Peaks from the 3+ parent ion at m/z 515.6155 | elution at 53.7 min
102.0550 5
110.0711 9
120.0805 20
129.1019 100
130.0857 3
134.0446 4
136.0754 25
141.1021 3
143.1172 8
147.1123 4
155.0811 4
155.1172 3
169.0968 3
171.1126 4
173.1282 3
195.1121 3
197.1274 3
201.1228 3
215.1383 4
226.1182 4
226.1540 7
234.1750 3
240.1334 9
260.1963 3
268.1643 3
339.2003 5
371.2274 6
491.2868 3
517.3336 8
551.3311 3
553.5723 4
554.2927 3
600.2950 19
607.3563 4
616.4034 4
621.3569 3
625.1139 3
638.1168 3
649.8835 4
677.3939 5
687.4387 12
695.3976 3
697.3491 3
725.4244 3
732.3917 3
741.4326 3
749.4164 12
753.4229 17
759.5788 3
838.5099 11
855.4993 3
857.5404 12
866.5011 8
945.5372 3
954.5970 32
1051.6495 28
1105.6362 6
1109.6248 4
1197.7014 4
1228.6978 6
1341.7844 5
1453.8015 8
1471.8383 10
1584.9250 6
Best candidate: NKELDPVQKLFVD
Assignment confidence: 0.90
Mods: none; Precursor error: +0.0 ppm; Matched intensity: 15%; Cleavages seen: 5 of 12; From protein: ATP synthase peripheral stalk subunit F6, mitochondrial (ATP5PF, P02721); Species: Bos taurus
Fragment assignments:
102.0550 5 imm E
110.0711 9 ?
120.0805 20 imm F
129.1019 100 ?
130.0857 3 ?
134.0446 4 y1+
136.0754 25 ?
141.1021 3 ?
143.1172 8 ?
147.1123 4 ?
155.0811 4 ?
155.1172 3 ?
169.0968 3 ?
171.1126 4 ?
173.1282 3 ?
195.1121 3 ?
197.1274 3 ?
201.1228 3 ?
215.1383 4 ?
226.1182 4 b2-NH3+
226.1540 7 ?
234.1750 3 ?
240.1334 9 ?
260.1963 3 ?
268.1643 3 ?
339.2003 5 ?
371.2274 6 ?
491.2868 3 ?
517.3336 8 ?
551.3311 3 ?
553.5723 4 ?
554.2927 3 ?
600.2950 19 b5+
607.3563 4 ?
616.4034 4 ?
621.3569 3 y5+
625.1139 3 ?
638.1168 3 ?
649.8835 4 ?
677.3939 5 ?
687.4387 12 ?
695.3976 3 ?
697.3491 3 b6+
725.4244 3 ?
732.3917 3 y6-NH3+
741.4326 3 ?
749.4164 12 y6+
753.4229 17 ?
759.5788 3 ?
838.5099 11 ?
855.4993 3 ?
857.5404 12 ?
866.5011 8 ?
945.5372 3 y8+
954.5970 32 ?
1051.6495 28 ?
1105.6362 6 ?
1109.6248 4 ?
1197.7014 4 ?
1228.6978 6 ?
1341.7844 5 ?
1453.8015 8 ?
1471.8383 10 ?
1584.9250 6 ?

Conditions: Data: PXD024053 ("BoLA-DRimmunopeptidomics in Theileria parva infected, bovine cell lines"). The sample was obtained from Bos taurus. The peptides under study were measured in the absence of a protease digestion step.